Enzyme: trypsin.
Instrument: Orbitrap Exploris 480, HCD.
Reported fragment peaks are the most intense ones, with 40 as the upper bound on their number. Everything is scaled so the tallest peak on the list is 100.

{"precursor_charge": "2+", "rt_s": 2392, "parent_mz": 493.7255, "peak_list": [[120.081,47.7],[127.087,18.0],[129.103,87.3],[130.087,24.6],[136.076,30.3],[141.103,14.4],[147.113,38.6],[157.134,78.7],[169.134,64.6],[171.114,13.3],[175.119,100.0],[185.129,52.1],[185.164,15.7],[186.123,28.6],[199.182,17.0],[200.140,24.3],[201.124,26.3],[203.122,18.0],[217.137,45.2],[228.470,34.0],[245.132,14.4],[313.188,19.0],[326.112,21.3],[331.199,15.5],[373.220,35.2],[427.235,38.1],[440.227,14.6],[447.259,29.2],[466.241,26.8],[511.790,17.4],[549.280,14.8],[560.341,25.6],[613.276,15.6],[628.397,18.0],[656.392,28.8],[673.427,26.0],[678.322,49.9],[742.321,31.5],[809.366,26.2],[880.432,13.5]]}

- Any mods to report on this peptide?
  Yes. Present: oxidation on M4.

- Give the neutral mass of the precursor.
  985.436 Da [(m/z − 1.00728) × 2].

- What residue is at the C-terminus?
  Arginine (R).

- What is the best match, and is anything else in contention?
  1. LMEM[+15.9949]GFSR: 99%

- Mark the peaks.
  - 120.081: imm(F)
- 175.119: y1
- 217.137: a2
- 245.132: b2
- 466.241: y4
- 549.280: y5-CH4SO
- 613.276: y5
- 678.322: y6-CH4SO
- 742.321: y6
- 809.366: y7-CH4SO
Apparently also in the isolation window: LAQLITQAK (2+, m/z 493.31): y1 147.113, b2 185.129, b3 313.188, y4 447.259, y5 560.341, y6 673.427